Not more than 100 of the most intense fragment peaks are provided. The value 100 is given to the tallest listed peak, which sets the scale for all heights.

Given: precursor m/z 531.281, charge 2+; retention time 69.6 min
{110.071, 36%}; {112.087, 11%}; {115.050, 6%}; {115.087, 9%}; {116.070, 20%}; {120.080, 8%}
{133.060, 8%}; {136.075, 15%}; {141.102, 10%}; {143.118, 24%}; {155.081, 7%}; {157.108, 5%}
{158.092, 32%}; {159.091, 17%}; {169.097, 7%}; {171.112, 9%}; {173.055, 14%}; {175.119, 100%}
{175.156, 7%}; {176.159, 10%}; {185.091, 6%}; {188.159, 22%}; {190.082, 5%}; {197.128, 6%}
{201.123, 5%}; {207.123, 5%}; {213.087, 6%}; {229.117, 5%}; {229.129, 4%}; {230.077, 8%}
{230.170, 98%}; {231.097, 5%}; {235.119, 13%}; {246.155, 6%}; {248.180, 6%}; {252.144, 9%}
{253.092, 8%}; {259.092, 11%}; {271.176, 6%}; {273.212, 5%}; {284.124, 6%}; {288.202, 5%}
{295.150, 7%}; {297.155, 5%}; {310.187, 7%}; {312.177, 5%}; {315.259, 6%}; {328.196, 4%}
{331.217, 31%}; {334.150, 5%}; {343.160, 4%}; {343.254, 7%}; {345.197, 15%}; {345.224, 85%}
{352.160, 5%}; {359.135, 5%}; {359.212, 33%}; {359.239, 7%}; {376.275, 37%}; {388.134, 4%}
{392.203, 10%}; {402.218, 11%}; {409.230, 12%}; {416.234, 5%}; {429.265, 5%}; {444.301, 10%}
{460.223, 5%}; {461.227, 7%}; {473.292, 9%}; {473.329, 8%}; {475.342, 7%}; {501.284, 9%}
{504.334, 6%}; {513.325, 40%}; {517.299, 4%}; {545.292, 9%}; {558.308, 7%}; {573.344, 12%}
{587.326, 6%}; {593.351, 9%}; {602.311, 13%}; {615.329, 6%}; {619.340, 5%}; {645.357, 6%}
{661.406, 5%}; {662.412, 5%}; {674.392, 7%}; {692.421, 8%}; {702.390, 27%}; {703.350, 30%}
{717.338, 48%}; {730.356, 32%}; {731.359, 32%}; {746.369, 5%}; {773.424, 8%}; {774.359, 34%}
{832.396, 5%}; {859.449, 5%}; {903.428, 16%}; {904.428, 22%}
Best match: [TMT6plex]-EWGDGIR, very strong, 99%
Elemental formula: C44[13C]4H73N12[15N]O14
Calculated monoisotopic mass: 1060.5504 Da
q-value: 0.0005
Neutral mass: 1060.547 Da
Stretches of unproven order: none
Fragment ions: 112.087: imm R-NH3 | 157.108: y(1)-H2O | 158.092: y(1)-NH3 | 159.091: imm W | 175.119: y(1) | 230.077: int(GDG) | 230.170: cleaved tag | 271.176: y(2)-NH3 | 288.202: y(2) | 328.196: y(3)-NH3 | 331.217: a(1) | 343.160: int(GDGI) | 345.224: y(3) | 359.135: int(WGD) | 359.212: b(1) | 517.299: a(2) | 545.292: b(2) | 602.311: b(3) | 703.350: y(6) | 717.338: b(4) | 746.369: a(5) | 774.359: b(5)

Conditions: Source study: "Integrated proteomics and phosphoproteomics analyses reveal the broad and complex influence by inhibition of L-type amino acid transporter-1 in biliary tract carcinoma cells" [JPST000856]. Species sampled: Homo sapiens. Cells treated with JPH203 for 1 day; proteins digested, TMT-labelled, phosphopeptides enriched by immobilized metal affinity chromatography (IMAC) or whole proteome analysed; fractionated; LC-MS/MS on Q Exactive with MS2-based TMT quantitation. Conditions of this sample: strain: KKU-213; material: biliary tract cancer cells; extract: whole proteome. Digestion was done with trypsin. What were the spectra measured on? Q Exactive.